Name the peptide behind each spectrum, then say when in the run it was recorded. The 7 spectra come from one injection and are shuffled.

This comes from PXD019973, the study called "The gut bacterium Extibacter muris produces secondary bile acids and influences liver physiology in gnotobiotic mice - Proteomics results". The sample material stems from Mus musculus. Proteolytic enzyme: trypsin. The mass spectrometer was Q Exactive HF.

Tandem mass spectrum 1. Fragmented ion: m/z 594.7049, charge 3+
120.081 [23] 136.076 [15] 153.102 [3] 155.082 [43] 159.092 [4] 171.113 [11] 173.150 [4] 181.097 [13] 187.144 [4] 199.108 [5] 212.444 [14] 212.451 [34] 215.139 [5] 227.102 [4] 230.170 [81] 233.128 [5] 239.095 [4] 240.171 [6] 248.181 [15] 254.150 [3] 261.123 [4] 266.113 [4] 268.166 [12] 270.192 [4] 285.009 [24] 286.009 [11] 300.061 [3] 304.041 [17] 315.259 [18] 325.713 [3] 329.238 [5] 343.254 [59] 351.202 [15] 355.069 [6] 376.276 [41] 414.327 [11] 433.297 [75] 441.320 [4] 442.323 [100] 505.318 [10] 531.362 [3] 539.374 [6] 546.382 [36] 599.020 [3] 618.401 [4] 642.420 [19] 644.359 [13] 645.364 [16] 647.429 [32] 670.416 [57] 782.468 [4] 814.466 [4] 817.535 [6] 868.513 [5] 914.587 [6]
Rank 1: [+229.1629]-LVPMPTPGLTLGK[+229.1629]
Confidence: 0.99
Fragment ions: 155.082 = PG internal, 171.113 = GL internal, 181.097 = PT-H2O internal, 187.144 = LT-CO internal, 199.108 = PT internal, 215.139 = LT internal, 230.170 = intact tag, 268.166 = PGL internal, 315.259 = a1, 343.254 = b1, 376.276 = y1, 414.327 = a2, 433.297 = y2, 442.323 = b2, 539.374 = b3, 546.382 = y3, 642.420 = a4, 647.429 = y4, 670.416 = b4, 817.535 = y6, 868.513 = b6, 914.587 = y7
tR = 92.3 min

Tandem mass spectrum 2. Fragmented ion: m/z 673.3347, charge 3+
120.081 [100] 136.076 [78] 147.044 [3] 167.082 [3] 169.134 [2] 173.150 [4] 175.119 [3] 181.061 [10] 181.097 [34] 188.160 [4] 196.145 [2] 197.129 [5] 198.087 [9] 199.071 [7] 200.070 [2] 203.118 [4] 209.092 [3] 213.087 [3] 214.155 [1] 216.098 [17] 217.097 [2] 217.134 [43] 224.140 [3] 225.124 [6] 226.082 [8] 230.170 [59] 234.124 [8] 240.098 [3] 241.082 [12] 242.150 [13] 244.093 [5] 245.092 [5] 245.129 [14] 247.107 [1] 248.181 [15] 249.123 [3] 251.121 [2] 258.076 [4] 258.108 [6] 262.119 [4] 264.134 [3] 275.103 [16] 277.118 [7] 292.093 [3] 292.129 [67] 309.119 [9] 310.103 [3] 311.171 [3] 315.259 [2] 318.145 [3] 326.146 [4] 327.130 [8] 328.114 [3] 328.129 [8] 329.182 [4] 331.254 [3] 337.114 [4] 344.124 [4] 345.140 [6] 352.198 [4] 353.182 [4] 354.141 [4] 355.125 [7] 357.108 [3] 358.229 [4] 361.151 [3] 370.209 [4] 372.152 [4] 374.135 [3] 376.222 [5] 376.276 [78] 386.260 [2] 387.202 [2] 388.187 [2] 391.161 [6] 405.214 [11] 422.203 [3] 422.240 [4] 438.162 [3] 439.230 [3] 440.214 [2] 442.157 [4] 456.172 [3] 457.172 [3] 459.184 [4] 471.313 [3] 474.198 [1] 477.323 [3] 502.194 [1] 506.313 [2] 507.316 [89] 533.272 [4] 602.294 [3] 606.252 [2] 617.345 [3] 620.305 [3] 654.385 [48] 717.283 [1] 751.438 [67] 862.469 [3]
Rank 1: YQLQSQENFEPFMK[+229.1629]
Confidence: 0.99
Fragment ions: 120.081 = imm. F, 136.076 = imm. Y, 198.087 = QS-H2O internal, 214.155 = QL-CO internal, 216.098 = QS internal, 217.134 = PF-CO internal, 226.082 = EN-H2O internal, 230.170 = intact tag, 234.124 = NF-CO internal, 240.098 = QE-H2O internal, 242.150 = QL internal, 244.093 = EN internal, 245.129 = PF internal, 249.123 = FE-CO internal, 258.108 = QE internal, 262.119 = NF internal, 264.134 = a2, 275.103 = b2-NH3, 277.118 = FE internal, 292.129 = b2, 311.171 = LQS-H2O internal, 327.130 = SQE-H2O internal, 329.182 = LQS internal, 345.140 = SQE internal, 354.141 = QEN-H2O internal, 370.209 = QLQ internal, 372.152 = QEN internal, 376.222 = y4 2+, 376.276 = y1, 387.202 = b3-H2O, 388.187 = b3-NH3, 391.161 = ENF internal, 405.214 = b3, 459.184 = SQEN internal, 507.316 = y2, 533.272 = b4, 602.294 = b5-H2O, 620.305 = b5, 654.385 = y3, 751.438 = y4, 862.469 = y5-H2O
tR = 78.3 min

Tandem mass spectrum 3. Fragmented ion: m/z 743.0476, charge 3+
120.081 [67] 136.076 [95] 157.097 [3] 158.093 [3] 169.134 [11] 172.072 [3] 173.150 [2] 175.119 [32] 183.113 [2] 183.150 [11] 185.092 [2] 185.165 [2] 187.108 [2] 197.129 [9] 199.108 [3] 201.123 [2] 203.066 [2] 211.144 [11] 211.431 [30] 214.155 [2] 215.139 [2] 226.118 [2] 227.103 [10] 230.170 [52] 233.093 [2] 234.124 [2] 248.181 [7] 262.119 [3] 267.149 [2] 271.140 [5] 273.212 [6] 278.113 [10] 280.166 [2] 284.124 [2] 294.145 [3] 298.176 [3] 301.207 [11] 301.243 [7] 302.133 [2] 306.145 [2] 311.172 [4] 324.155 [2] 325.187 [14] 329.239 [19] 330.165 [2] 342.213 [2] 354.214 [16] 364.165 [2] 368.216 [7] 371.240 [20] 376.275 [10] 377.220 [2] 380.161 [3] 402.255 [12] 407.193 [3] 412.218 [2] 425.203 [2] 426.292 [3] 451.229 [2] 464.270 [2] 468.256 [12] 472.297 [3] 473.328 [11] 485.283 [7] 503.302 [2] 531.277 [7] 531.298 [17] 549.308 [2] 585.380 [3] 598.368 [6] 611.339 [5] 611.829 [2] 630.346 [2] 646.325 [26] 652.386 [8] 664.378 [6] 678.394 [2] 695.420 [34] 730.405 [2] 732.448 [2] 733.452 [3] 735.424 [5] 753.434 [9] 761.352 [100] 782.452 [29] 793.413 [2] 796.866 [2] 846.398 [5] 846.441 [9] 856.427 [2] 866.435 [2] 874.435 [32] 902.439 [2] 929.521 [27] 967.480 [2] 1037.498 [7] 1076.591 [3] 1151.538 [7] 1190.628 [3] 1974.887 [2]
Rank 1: [+229.1629]-ATEN[+0.9840]DIYNFFSPLNPVR
Confidence: 0.99
Fragment ions: 120.081 = imm. F, 136.076 = imm. Y, 157.097 = SP-CO internal, 158.093 = y1-NH3, 169.134 = PV-CO internal, 175.119 = y1, 183.150 = PL-CO internal, 185.092 = SP internal, 197.129 = PV internal, 211.144 = PL internal, 230.170 = intact tag, 234.124 = NF-CO internal, 262.119 = NF internal, 273.212 = a1, 278.113 = YN internal, 280.166 = SPL-H2O internal, 298.176 = SPL internal, 301.207 = b1, 311.172 = NPV internal, 325.187 = PLN internal, 354.214 = y3-NH3, 371.240 = y3, 402.255 = b2, 412.218 = SPLN internal, 468.256 = y4-NH3, 485.283 = y4, 503.302 = a3, 531.298 = b3, 598.368 = y5, 646.325 = b4, 678.394 = y6-NH3, 695.420 = y6, 761.352 = b5, 782.452 = y7, 846.441 = a6, 856.427 = b6-H2O, 874.435 = b6, 929.521 = y8, 1037.498 = b7, 1076.591 = y9, 1151.538 = b8, 1190.628 = y10
tR = 106.2 min

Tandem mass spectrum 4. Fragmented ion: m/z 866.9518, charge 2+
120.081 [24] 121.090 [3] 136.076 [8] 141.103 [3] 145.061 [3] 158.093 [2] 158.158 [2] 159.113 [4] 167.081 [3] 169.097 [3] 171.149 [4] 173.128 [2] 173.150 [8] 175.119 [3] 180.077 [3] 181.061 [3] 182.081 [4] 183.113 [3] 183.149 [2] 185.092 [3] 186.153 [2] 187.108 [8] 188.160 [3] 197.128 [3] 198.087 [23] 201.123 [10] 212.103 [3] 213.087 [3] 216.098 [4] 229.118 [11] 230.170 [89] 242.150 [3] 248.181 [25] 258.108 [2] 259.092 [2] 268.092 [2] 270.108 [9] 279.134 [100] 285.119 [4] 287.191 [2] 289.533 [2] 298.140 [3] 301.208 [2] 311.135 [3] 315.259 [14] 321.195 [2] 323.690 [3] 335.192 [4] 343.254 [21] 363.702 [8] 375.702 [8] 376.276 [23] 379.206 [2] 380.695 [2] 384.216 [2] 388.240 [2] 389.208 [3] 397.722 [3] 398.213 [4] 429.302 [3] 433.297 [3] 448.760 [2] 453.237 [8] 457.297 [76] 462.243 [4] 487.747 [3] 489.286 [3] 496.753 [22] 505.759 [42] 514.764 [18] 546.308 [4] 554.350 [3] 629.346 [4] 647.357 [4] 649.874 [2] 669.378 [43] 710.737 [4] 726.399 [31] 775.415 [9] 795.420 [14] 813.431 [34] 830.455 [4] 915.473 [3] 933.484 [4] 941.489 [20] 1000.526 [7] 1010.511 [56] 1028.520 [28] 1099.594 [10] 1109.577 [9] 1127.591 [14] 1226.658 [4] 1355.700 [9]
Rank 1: [+229.1629]-INPDGSQSVVEVPY
Confidence: 0.99
Fragment ions: 136.076 = imm. Y, 145.061 = GS internal, 159.113 = SV-CO internal, 169.097 = SV-H2O internal, 182.081 = y1, 185.092 = PD-CO internal, 187.108 = SV internal, 197.128 = VP internal, 198.087 = SQ-H2O internal, 201.123 = VE-CO internal, 212.103 = NP internal, 213.087 = PD internal, 216.098 = SQ internal, 229.118 = VE internal, 230.170 = intact tag, 270.108 = PDG internal, 279.134 = y2, 315.259 = a1, 343.254 = b1, 429.302 = a2, 457.297 = b2, 554.350 = b3, 669.378 = b4, 726.399 = b5, 795.420 = b6-H2O, 813.431 = b6, 941.489 = b7, 1000.526 = a8, 1010.511 = b8-H2O, 1028.520 = b8, 1099.594 = a9, 1109.577 = b9-H2O, 1127.591 = b9, 1226.658 = b10, 1355.700 = b11
tR = 85.5 min

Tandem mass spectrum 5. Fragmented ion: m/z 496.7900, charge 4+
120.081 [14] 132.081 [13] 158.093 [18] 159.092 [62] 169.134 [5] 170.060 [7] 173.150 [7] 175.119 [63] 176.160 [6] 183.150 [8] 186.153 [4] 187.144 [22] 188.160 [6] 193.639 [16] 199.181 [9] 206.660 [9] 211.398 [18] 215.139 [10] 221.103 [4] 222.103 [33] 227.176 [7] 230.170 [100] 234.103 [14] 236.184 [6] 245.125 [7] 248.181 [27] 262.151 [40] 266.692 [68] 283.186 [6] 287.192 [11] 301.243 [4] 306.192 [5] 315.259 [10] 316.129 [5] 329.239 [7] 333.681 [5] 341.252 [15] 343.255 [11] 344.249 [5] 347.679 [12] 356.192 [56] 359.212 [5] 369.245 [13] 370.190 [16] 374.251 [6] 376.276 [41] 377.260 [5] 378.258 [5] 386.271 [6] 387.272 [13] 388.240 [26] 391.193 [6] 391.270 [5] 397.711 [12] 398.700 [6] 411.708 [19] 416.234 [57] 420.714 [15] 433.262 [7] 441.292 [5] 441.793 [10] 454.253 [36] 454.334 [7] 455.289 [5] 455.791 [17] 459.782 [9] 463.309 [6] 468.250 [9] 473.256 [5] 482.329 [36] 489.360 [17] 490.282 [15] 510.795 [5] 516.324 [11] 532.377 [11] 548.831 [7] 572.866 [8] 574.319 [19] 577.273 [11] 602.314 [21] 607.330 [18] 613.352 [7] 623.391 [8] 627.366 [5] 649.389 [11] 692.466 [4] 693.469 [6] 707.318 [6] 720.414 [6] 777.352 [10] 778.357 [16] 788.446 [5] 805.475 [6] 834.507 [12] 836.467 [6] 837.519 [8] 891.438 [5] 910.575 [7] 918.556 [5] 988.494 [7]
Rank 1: [+229.1629]-GEWHTIILASDK[+229.1629]R
Confidence: 0.99
Fragment ions: 158.093 = y1-NH3, 159.092 = imm. W, 175.119 = y1, 230.170 = intact tag, 266.692 = y2 2+, 287.192 = b1, 359.212 = y4-NH3 2+, 370.190 = b4 2+, 388.240 = a2, 411.708 = b5-H2O 2+, 416.234 = b2, 420.714 = b5 2+, 459.782 = y6 2+, 468.250 = b6-H2O 2+, 516.324 = y7 2+, 532.377 = y2, 572.866 = y8 2+, 574.319 = a3, 602.314 = b3, 623.391 = y9 2+, 788.446 = y5-NH3, 805.475 = y5, 918.556 = y6
tR = 59.7 min

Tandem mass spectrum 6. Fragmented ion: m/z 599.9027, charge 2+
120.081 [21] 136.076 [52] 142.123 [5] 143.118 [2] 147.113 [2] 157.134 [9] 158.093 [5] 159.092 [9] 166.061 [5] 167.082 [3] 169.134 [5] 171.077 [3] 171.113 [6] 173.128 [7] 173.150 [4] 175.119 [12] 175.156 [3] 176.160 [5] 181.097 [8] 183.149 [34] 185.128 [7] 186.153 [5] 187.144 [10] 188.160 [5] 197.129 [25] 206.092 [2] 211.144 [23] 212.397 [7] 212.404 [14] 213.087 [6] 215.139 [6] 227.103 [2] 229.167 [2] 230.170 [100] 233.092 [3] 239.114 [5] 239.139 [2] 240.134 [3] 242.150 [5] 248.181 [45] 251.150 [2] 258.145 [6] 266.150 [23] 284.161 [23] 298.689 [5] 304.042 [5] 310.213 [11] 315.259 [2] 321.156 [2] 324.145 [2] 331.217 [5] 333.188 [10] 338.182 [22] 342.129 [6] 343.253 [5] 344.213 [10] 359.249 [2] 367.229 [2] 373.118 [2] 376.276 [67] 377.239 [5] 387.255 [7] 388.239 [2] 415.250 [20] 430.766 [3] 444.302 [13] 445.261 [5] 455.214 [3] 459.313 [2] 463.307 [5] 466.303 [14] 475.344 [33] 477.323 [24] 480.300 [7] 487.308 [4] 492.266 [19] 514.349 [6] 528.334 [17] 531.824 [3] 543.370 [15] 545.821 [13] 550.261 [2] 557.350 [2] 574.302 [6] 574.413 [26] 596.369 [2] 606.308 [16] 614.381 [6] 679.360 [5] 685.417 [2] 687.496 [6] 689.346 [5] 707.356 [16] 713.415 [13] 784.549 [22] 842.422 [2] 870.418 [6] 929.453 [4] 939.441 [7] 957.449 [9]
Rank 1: LTSLPIVVK[+229.1629]
Confidence: 0.99
Fragment ions: 187.144 = a2, 197.129 = b2-H2O, 215.139 = b2, 230.170 = intact tag, 284.161 = b3-H2O, 310.213 = PIV internal, 359.249 = y1-NH3, 376.276 = y1, 475.344 = y2, 574.413 = y3, 687.496 = y4, 784.549 = y5
tR = 69.6 min

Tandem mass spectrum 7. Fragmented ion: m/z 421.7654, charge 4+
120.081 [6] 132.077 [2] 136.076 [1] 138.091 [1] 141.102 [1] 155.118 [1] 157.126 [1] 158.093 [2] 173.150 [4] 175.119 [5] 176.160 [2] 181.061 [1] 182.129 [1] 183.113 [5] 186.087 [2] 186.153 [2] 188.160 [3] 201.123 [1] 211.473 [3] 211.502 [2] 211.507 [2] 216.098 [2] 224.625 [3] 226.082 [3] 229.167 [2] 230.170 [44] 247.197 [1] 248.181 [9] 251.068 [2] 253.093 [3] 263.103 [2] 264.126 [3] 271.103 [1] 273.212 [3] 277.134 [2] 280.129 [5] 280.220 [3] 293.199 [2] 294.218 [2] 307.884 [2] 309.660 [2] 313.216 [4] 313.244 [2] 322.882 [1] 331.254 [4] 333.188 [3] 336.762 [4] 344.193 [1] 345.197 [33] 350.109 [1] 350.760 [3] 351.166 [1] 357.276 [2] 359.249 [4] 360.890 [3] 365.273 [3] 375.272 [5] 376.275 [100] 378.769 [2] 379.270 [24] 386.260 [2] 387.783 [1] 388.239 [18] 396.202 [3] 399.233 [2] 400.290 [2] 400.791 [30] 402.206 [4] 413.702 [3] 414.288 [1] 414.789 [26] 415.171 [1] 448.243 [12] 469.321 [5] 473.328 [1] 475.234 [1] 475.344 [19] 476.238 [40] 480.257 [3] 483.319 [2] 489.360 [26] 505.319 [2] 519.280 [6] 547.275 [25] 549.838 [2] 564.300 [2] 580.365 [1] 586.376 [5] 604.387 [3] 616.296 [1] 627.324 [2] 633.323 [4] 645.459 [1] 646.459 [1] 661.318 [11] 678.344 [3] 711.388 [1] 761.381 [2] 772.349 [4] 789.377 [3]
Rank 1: [+229.1629]-K[+229.1629]LGAHDN[+0.9840]LK[+229.1629]
Confidence: 0.98
Fragment ions: 230.170 = intact tag, 294.218 = b1 2+, 350.760 = b2 2+, 359.249 = y1-NH3, 360.890 = b6 3+, 376.275 = y1, 379.270 = b3 2+, 399.233 = b7 3+, 414.789 = b4 2+, 483.319 = b5 2+, 489.360 = y2, 586.376 = y3-H2O, 604.387 = y3
tR = 40.6 min